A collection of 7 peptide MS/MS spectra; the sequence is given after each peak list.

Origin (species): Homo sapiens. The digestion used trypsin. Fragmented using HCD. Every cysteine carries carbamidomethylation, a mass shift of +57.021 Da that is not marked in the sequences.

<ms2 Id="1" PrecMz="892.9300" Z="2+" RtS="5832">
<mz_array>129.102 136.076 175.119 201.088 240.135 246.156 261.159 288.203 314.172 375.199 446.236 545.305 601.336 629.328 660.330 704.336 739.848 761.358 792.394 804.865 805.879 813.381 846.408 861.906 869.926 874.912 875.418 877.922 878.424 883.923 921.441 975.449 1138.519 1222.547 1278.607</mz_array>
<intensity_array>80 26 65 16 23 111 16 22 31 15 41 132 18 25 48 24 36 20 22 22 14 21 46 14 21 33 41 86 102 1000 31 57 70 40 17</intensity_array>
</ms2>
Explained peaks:
175.119	y1 +R
246.156	y2 +A
375.199	y3 +E
446.236	y4 +A
545.305	y5 +V
660.330	y6 +D
846.408	y7 +W
975.449	y8 +E
1138.519	y9 +Y
805.879	b13(2+)
629.328	b5-H2O
792.394	b6-H2O
921.441	b7-H2O
1222.547	b9-H2O
883.923	precursor-H2O(2+)
201.088	internal-AE
314.172	internal-LAE
136.076	immonium Y
Peptide call: (ac)-YLAEKYEWDVAEAR (very high, 99%)
Mods: acetylation on the N-terminus | Error: +2.1 ppm | Matched intensity: 75%

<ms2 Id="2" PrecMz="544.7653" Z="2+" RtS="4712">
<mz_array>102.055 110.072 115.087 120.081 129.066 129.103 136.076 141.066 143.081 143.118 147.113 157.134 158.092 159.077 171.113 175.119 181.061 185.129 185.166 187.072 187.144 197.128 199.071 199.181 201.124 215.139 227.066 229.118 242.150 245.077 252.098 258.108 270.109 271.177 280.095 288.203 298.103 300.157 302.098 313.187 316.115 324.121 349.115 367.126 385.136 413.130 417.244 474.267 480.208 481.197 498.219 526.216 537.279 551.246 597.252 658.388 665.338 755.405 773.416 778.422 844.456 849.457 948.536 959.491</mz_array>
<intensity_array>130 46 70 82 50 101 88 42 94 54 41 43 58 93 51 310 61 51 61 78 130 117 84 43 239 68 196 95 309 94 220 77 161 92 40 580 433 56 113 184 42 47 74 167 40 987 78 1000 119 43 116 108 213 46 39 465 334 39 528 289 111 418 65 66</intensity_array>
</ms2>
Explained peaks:
175.119	y1 +R
288.203	y2 +L
417.244	y3 +E
474.267	y4 +G
658.388	y6 +LA
773.416	y7 +D
844.456	y8 +A
245.077	b2 +EN(deam)
316.115	b3 +A
158.092	y1-NH3
271.177	y2-NH3
755.405	y7-H2O
227.066	b2-H2O
298.103	b3-H2O
413.130	b4-H2O
526.216	b5-H2O
597.252	b6-H2O
102.055	a1
129.066	internal-AG
157.134	internal-LA-CO
159.077	internal-N(deam)A-CO
185.129	internal-LA
187.072	internal-N(deam)A
201.124	internal-DL-CO
229.118	internal-DL
242.150	internal-LAG
258.108	internal-AGE
300.157	internal-ADL
302.098	internal-N(deam)AD
Peptide call: EN(deam)ADLAGELR (very high, 99%)
Mods: deamidation on N2 | Error: +1.4 ppm | Matched intensity: 63%

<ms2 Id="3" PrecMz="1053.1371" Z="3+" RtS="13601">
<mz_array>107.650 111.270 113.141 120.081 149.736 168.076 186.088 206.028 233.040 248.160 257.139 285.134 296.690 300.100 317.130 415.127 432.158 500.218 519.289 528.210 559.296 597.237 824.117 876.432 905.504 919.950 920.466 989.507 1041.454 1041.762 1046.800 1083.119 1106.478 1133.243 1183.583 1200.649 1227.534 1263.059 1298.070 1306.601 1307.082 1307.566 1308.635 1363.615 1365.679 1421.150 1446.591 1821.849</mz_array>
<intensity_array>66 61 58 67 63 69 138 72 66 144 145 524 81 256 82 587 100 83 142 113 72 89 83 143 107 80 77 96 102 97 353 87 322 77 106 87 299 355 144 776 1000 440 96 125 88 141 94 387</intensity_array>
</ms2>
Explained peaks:
248.160	y2 +TK
519.289	y4 +RD
876.432	y7 +EID
989.507	y8 +L
559.296	y9(2+) +Q
1365.679	y11 +TF
919.950	y15(2+)
1106.478	y18(2+) +DEE
1227.534	y20(2+) +NQ
1263.059	y21(2+) +A
1306.601	y22(2+) +S
186.088	b2 +QG
317.130	b3 +M
432.158	b4 +D
1821.849	y15-NH3
1298.070	y22-NH3(2+)
168.076	b2-H2O
300.100	b3-NH3
415.127	b4-NH3
528.210	b5-NH3
1446.591	b25-NH3(2+)
1046.800	precursor-H2O(3+)
120.081	immonium F
Peptide call: QGMDLSANQDEETDQETFQLEIDRDTK as its M+1 isotope (high, 90%)
Mods: none | Matched intensity: 55%

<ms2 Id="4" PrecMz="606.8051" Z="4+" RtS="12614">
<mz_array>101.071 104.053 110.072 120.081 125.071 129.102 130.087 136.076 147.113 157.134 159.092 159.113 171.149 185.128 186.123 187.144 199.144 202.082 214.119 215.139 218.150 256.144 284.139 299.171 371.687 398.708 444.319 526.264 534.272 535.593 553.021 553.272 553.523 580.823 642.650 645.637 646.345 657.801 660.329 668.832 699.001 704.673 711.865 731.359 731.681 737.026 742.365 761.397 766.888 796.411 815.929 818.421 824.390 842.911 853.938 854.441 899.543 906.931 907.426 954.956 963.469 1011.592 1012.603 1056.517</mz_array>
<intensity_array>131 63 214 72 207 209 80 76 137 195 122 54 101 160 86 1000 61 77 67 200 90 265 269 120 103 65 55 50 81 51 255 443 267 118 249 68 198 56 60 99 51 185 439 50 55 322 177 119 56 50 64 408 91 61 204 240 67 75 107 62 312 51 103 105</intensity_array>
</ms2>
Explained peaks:
147.113	y1 +K
534.272	y4 +MQQ
742.365	y6 +HA
371.687	y6(2+)
657.801	y11(2+)
906.931	y15(2+)
963.469	y16(2+) +L
642.650	y16(3+)
1056.517	y17(2+) +W
704.673	y17(3+)
737.026	y18(3+) +P
553.021	y18(4+)
215.139	b2 +TI
854.441	b7
129.102	y1-H2O
130.087	y1-NH3
954.956	y16-NH3(2+)
187.144	a2
526.264	internal-PWLE
796.411	internal-PWLENR
101.071	immonium Q
104.053	immonium M
110.072	immonium H
159.092	immonium W
553.272	y18(4+) M+1
553.523	y18(4+) M+2
907.426	y15(2+) M+1
Peptide call: TIPWLENRVPENTMHAMQQK as its M+1 isotope (high, 90%)
Mods: none | Matched intensity: 54%

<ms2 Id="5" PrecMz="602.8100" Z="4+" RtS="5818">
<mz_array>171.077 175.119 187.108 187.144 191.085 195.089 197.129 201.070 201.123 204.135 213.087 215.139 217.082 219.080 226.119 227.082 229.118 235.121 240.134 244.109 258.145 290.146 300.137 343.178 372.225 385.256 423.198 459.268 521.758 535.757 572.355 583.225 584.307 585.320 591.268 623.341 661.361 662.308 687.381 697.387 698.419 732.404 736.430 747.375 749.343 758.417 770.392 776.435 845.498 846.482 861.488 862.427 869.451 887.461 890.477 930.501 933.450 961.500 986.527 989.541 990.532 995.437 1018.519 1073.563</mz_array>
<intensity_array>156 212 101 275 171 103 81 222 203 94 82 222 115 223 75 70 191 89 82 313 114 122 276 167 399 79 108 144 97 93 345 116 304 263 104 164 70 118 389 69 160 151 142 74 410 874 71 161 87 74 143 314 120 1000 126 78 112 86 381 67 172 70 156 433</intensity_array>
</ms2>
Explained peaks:
175.119	y1 +R
459.268	y4 +NGL
572.355	y5 +I
687.381	y6 +D
758.417	y7 +A
887.461	y8 +E
986.527	y9 +V
1073.563	y10 +S
869.451	y8-H2O
Peptide call: TKFETEQALRMSVEADINGLR (high, 90%)
Mods: none | Error: -2.3 ppm | Matched intensity: 32%

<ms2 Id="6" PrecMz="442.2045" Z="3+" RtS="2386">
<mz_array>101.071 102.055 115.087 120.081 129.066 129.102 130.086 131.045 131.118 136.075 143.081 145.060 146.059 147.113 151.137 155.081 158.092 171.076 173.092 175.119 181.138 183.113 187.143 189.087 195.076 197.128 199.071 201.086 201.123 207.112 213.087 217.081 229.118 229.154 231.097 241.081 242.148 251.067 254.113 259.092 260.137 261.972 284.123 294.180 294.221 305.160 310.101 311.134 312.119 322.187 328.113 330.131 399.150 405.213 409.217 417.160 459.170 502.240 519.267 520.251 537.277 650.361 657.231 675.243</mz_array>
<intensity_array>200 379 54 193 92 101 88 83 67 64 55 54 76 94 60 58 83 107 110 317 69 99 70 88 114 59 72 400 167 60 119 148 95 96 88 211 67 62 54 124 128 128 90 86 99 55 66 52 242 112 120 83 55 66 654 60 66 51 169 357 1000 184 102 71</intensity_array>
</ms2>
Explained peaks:
175.119	y1 +R
322.187	y2 +F
409.217	y3 +S
537.277	y4 +Q
650.361	y5 +L
259.092	b2 +EE
330.131	b3 +A
459.170	b4 +E
675.243	b6 +N(deam)T
158.092	y1-NH3
305.160	y2-NH3
519.267	y4-H2O
520.251	y4-NH3
260.137	y4-H2O(2+)
241.081	b2-H2O
312.119	b3-H2O
657.231	b6-H2O
102.055	a1
231.097	a2
173.092	internal-EA-CO
189.087	internal-N(deam)T-CO
199.071	internal-N(deam)T-H2O
201.086	internal-EA
217.081	internal-N(deam)T
242.148	internal-LQ
417.160	internal-AEN(deam)T
101.071	immonium Q
120.081	immonium F
Peptide call: EEAEN(deam)TLQSFR (very high, 99%)
Mods: deamidation on N5 | Error: -2.0 ppm | Matched intensity: 66%

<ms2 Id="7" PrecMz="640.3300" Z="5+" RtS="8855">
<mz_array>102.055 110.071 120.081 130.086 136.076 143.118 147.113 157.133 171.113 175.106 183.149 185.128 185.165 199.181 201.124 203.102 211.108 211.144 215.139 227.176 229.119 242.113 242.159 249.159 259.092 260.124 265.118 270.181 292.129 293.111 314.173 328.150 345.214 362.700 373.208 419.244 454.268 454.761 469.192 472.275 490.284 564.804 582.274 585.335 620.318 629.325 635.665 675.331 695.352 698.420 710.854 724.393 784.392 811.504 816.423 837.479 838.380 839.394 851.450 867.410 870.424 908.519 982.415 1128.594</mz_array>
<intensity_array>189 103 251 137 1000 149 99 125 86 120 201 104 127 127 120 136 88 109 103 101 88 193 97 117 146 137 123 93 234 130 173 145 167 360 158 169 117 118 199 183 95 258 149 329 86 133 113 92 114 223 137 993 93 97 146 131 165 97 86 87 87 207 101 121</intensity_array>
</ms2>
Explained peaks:
419.244	y3 +IMR
490.284	y4 +A
314.173	y5(2+) +H
724.393	y6 +P
362.700	y6(2+)
837.479	y7 +L
908.519	y8 +A
454.761	y8(2+)
1128.594	y10 +GY
564.804	y10(2+)
629.325	y11(2+) +E
710.854	y12(2+) +Y
203.102	b2 +TT
260.124	b3 +G
373.208	b4 +I
472.275	b5 +V
620.318	y11-H2O(2+)
242.113	b3-H2O
454.268	b5-H2O
175.106	a2
345.214	a4
143.118	internal-GI-CO
157.133	internal-AL-CO
171.113	internal-GI
183.149	internal-PI-CO
185.128	internal-AL
201.124	internal-VT
211.144	internal-PI
229.119	internal-LD
270.181	internal-GIV
292.129	internal-GYA
102.055	immonium E
110.071	immonium H
136.076	immonium Y
Peptide call: TTGIVLDSGDGVTHNVPIYEGYALPHAIMR as its M+1 isotope (high, 85%); or TTGIVLDSGDGVTHN(deam)VPIYEGYALPHAIMR (very low, 5%)
Either deamidation, or the instrument picked a heavier isotope.
Mods: none | Matched intensity: 63%